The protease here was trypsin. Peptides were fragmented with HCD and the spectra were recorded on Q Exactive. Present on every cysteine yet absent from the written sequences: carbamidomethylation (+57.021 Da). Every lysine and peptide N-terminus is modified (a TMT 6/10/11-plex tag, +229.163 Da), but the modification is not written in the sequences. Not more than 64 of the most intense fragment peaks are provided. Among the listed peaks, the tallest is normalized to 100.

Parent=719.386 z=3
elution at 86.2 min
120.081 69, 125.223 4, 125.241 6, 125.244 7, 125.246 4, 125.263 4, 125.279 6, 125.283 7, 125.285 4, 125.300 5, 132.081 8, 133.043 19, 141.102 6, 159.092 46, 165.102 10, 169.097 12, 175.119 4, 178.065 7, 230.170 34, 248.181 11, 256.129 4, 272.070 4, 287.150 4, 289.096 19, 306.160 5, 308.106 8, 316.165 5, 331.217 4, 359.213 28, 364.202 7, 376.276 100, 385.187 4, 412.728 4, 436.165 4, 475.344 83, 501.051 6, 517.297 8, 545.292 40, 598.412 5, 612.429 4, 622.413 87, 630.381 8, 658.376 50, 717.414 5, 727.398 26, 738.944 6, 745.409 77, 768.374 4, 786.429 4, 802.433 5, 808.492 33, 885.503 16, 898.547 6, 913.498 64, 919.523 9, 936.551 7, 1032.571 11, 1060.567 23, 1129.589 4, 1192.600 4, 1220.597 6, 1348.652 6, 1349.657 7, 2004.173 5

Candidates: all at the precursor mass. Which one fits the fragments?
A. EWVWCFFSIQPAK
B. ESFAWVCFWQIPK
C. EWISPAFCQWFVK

Chosen: C (EWISPAFCQWFVK). Count of matched b and y ions: 3 for A, 2 for B and 13 for C.

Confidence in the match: 0.99
Matched peaks:
120.081 Imm-F
133.043 Imm-C(cam)
141.102 int. PA-CO
159.092 Imm-W
169.097 int. PA
230.170 intact tag
256.129 int. SPA
289.096 int. CQ
308.106 int. FC
316.165 int. PAF
331.217 a1+
359.213 b1+
376.276 y1+
436.165 int. FCQ
475.344 y2+
517.297 a2+
545.292 b2+
622.413 y3+
630.381 a3+
658.376 b3+
717.414 a4+
727.398 b4-H2O+
745.409 b4+
808.492 y4+
885.503 a6+
913.498 b6+
919.523 y5-NH3+
936.551 y5+
1032.571 a7+
1060.567 b7+
1192.600 a8+
1220.597 b8+
1348.652 b9+
1349.657 b9+ isotope